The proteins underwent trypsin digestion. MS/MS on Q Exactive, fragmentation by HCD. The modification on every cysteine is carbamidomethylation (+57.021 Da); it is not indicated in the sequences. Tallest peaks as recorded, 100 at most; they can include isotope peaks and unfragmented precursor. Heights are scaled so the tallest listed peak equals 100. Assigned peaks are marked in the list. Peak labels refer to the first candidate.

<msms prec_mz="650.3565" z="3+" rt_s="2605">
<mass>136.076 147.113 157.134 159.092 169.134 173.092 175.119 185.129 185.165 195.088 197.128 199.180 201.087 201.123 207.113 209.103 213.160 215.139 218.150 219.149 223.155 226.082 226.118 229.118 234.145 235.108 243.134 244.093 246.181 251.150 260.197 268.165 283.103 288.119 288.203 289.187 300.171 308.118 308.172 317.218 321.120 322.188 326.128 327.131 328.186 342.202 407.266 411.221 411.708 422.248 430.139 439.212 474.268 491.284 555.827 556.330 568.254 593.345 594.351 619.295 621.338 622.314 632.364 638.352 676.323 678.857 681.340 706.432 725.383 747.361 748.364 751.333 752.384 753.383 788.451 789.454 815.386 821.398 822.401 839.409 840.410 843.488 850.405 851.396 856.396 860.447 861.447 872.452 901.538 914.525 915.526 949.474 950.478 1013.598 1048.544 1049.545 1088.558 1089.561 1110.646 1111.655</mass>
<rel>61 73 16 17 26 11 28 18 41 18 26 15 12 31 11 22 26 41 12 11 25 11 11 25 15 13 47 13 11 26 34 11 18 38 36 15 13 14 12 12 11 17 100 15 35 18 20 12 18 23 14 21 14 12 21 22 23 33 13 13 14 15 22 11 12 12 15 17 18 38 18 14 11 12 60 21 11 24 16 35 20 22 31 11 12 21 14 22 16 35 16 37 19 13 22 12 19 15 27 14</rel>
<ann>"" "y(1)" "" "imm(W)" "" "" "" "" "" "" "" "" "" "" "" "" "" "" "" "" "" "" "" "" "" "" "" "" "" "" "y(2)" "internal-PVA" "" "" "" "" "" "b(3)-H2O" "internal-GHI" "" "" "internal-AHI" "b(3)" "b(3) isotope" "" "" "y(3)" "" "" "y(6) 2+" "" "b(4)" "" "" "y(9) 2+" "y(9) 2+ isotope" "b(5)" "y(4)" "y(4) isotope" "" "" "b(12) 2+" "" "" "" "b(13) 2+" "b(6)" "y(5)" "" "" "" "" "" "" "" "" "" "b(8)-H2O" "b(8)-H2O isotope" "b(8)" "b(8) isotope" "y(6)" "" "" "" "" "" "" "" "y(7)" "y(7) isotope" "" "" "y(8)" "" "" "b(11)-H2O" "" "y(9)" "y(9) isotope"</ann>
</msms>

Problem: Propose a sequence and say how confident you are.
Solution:
#1 MGHIELASPVAHIWFLK (0.99)
Probably co-isolated: VFTRDELLDQVWGYNHFPTTR, charge 4, m/z 649.33; its peaks: 175.12 (y(1)), 474.27 (y(4)), 621.34 (y(5)), 748.36 (b(6)), 861.45 (b(7)), 1089.56 (b(9))